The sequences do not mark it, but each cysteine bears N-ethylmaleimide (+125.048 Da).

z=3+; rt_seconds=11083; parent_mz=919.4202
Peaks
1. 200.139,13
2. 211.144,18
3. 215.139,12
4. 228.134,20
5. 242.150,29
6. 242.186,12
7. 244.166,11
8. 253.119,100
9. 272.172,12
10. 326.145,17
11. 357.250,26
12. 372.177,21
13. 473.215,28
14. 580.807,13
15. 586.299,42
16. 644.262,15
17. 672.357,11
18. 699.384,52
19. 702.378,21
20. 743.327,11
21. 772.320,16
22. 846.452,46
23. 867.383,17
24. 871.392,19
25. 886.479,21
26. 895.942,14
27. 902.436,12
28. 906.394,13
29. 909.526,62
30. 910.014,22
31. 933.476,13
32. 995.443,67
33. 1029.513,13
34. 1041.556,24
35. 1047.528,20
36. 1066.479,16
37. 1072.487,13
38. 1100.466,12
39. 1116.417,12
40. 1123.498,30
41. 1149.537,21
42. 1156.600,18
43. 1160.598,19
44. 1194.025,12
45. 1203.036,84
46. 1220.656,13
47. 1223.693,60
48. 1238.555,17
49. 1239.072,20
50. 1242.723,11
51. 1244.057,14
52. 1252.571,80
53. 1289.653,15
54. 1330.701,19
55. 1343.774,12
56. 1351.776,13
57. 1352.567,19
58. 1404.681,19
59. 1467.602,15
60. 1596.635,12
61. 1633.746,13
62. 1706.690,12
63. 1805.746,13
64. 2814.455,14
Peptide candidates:
  TSHFLLFSNLEDGGDGAGADREDVYA 99%
Mods: none | Intensity explained: 56% | Bond coverage: 16 of 25 | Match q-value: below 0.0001 | Protein match: Pre-mRNA-processing-splicing factor 8 (Prp8, A1Z8U0) | Organism: Drosophila melanogaster
Peak annotations: 253.119 y2+, 867.383 y7+, 995.443 y9+, 1066.479 y10+, 1123.498 y11+, 1352.567 y14+, 1467.602 y15+, 1596.635 y16+, 326.145 b3+, 473.215 b4+, 586.299 b5+, 699.384 b6+, 846.452 b7+, 933.476 b8+, 1047.528 b9+, 1160.598 b10+, 580.807 b10++, 1289.653 b11+, 1404.681 b12+, 1633.746 b15+, 1203.036 b23++, 1252.571 b24++, 1805.746 y18-H2O+, 1029.513 b9-H2O+, 1072.487 b21-NH3++, 1194.025 b23-H2O++, 1244.057 b24-NH3++, 200.139 internal-NL-CO, 228.134 internal-NL

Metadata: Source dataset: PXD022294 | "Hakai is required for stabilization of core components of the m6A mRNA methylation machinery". The sample was prepared from Drosophila melanogaster. Digestion was done with trypsin. The instrument was Q Exactive Plus, and the fragmentation method was HCD.